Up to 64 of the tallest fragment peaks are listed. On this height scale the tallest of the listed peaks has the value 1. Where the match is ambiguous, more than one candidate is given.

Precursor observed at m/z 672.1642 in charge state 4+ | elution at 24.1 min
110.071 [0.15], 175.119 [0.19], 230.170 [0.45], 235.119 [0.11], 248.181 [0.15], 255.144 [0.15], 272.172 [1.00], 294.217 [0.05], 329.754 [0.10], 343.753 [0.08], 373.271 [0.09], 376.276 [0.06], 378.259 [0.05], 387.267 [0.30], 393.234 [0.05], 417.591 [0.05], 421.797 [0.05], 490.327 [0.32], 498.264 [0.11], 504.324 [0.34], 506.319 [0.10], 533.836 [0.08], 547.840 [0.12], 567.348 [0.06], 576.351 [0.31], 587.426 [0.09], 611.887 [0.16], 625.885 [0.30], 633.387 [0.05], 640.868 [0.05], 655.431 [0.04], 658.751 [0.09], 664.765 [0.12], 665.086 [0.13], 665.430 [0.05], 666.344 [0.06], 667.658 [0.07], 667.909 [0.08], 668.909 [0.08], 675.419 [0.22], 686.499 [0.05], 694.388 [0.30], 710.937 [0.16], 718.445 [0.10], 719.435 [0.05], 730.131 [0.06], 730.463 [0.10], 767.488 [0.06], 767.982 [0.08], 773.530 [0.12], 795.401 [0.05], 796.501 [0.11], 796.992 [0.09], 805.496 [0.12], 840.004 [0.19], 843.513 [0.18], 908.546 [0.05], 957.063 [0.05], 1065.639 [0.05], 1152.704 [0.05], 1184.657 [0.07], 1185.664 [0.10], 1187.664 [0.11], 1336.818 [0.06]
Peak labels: {"y1 +R": 175.119, "y2 +P": 272.172, "y4 +PE": 498.264, "y6 +PV": 694.388, "y8 +TK(tmt)": 1152.704, "y9++ +L": 633.387, "y10 +A": 1336.818, "y10++": 668.909, "y11++ +V": 718.445, "y12++ +V": 767.982, "y14++ +SG": 840.004, "y16++ +PH": 957.063, "b1 +(tmt)-K(tmt)": 587.426, "b1++": 294.217, "b2 +V": 686.499, "b2++": 343.753, "b3 +S": 773.530, "b3++": 387.267, "b5++ +PH": 504.324, "b6++ +S": 547.840, "b7++ +G": 576.351, "b8++ +V": 625.885, "b8+++": 417.591, "b9++ +V": 675.419, "b10++ +A": 710.937, "b15+++": 730.131, "b17+++ +PE": 805.496, "y2-NH3": 255.144, "b3-H2O++": 378.259, "b7-H2O++": 567.348, "prec-H2O++++": 667.658, "prec-NH3++++": 667.909, "int(PH)": 235.119, "int(TK(tmt)PV)": 655.431, "H immonium": 110.071, "whole tag": 230.170, "b15+++ iso1": 730.463}
Sequence: (tmt)-K(tmt)VSPHSGVVALTK(tmt)PVPEPR (prob. 99%)
Modifications: a TMT 6/10/11-plex tag on the N-terminus, a TMT 6/10/11-plex tag on K1 and a TMT 6/10/11-plex tag on K13 | Chemical formula: C114[13C]12H212N29[15N]3O31 | Monoisotopic mass: 2684.6310 Da | Precursor error: -1.2 ppm | Explained intensity: 70% | Backbone bonds with an ion: 14 of 18 | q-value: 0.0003 | Source protein: Isoform C of Fibulin-1 (FBLN1, P23142-4) | Order not fixed by the main ion series: P4-H5, T12-K13, P14-V15, P16-E17

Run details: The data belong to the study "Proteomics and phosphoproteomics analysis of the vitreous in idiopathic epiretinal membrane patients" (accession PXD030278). Sample from Homo sapiens. The study characterizes the vitreous proteome and phosphoproteome of patients with idiopathic epiretinal membrane, compared with patients with idiopathic macular hole as controls, to find fibrosis-related biomarkers and therapeutic targets. Samples were TMT-labelled and pooled, with parallel reaction monitoring used for verification. Recorded for this sample: material: vitreous humor. Peptides were generated by digestion with trypsin. Instrument used: Orbitrap Exploris 480. Fragmentation used: HCD.